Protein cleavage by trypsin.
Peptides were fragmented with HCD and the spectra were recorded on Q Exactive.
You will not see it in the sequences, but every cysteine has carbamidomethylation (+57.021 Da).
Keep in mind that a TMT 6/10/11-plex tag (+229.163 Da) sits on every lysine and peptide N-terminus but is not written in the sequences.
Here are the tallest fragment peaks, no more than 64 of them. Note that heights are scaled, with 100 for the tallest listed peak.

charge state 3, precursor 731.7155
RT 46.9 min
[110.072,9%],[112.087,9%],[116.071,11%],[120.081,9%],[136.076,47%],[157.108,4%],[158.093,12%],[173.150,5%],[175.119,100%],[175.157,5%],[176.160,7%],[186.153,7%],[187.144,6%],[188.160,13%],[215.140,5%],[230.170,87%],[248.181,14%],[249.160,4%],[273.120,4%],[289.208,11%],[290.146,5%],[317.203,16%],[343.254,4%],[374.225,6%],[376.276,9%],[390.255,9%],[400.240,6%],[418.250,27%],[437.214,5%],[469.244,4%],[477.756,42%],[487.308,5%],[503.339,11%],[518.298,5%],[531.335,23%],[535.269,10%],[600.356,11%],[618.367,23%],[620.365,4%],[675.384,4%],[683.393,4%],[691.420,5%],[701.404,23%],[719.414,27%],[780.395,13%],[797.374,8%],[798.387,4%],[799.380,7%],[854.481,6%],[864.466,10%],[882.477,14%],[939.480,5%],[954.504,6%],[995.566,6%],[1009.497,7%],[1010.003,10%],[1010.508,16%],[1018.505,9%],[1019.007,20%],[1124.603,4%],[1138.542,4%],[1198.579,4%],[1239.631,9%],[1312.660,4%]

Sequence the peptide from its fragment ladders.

The neutral mass of the precursor (m/z 731.7155, 3+) is 2192.125 Da.

y series | from C-terminus | start H2O + H+ (19.018):
y1 175.119: +156.101 = R
y2 290.146: +115.027 = D
y3 437.214: +147.068 = F
y5 954.504: +517.290 = a gap that could be C(+57.02) + K(+229.16)
y7 1198.579: +244.075 = a gap that could be D + E, or M(+15.99) + P
Beyond the last y ion, up to the whole peptide (MH+): 994.55 = an unresolved gap

b-ion ladder, read starting at the N-terminus, from a single proton (1.007):
b1 317.203: +316.196 = S with the terminal +229.16
b2 418.250: +101.047 = T
b3 531.335: +113.085 = L/I
b4 618.367: +87.032 = S
b5 719.414: +101.047 = T
b6 882.477: +163.063 = Y
b7 995.566: +113.089 = L/I
b8 1124.603: +129.037 = E
b9 1239.631: +115.028 = D

Together the steps give STLSTYLED<517.290>FDR, with each open stretch written as its mass. L = Leu or Ile.

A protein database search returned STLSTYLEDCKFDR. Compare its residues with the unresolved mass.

C(+57.02)K(+229.16) weighs 517.289, for the gap of 517.290.
The whole peptide comes to 2192.119 Da, against 2192.125 measured.

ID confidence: secure
Fragment ions: {"112.087": "Imm-R-NH3", "120.081": "Imm-F", "136.076": "Imm-Y", "157.108": "y1-H2O", "158.093": "y1-NH3", "175.119": "y1", "187.144": "internal TL-CO", "215.140": "internal TL", "230.170": "cleaved tag", "273.120": "y2-NH3", "289.208": "a1", "290.146": "y2", "317.203": "b1", "390.255": "a2", "400.240": "b2-H2O", "418.250": "b2", "437.214": "y3", "469.244": "y5-NH3++", "477.756": "y5++", "503.339": "a3", "518.298": "internal CK", "531.335": "b3", "535.269": "y6++", "600.356": "b4-H2O", "618.367": "b4", "620.365": "internal KFD", "691.420": "a5", "701.404": "b5-H2O", "719.414": "b5", "780.395": "internal DCKF", "854.481": "a6", "864.466": "b6-H2O", "882.477": "b6", "954.504": "y5", "995.566": "b7", "1010.003": "b13++", "1010.508": "b13++ iso1", "1124.603": "b8", "1198.579": "y7", "1239.631": "b9"}